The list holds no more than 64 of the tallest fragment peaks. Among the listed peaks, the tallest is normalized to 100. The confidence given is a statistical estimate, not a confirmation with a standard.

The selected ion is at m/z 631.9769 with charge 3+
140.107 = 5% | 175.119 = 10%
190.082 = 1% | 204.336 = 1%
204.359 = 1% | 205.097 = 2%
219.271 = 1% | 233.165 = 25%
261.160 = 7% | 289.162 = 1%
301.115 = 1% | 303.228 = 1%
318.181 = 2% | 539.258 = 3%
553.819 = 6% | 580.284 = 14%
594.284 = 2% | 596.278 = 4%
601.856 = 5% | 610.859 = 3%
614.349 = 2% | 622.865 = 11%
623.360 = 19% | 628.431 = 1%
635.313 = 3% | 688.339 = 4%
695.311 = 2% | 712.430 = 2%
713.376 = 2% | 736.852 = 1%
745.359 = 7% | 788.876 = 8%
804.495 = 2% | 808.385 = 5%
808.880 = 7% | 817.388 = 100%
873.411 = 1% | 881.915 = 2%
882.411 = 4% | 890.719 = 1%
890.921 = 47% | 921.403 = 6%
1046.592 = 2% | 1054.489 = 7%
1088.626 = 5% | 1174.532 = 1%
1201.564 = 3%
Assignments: 175.119 y_1; 205.097 internal FG; 233.165 a_2; 261.160 b_2; 289.162 y_3; 318.181 b_3; 539.258 y_9²⁺; 580.284 y_5; 594.284 y_15³⁺; 596.278 y_10²⁺; 688.339 y_11²⁺; 695.311 y_6; 736.852 y_12-NH3²⁺; 745.359 y_12²⁺; 788.876 y_13²⁺; 808.385 y_14-H2O²⁺; 808.880 y_14-NH3²⁺; 817.388 y_14²⁺; 881.915 y_15-H2O²⁺; 882.411 y_15-NH3²⁺; 890.921 y_15²⁺; 921.403 y_8; 1174.532 y_10-NH3
Best hit: IFGSNK(+56.03)NRPEDYQGGR
Confidence: 90%
Elemental formula: C81H124N26O27; Monoisotopic mass: 1892.9129 Da; Mass error: -2.1 ppm; Intensity explained: 75%; From protein: Protein disulfide-isomerase A6 (PDIA6, Q15084); Organism: Homo sapiens; Precursor neutral mass: 1892.909 Da

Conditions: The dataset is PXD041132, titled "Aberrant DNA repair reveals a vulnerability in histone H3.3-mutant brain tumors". Taxonomy: Homo sapiens. Sample conditions: strain: U2OS; material: cells (histone gel bands from total extract). The digesting enzyme was trypsin. The mass spectrometer used was Q Exactive HF, with HCD as the fragmentation method.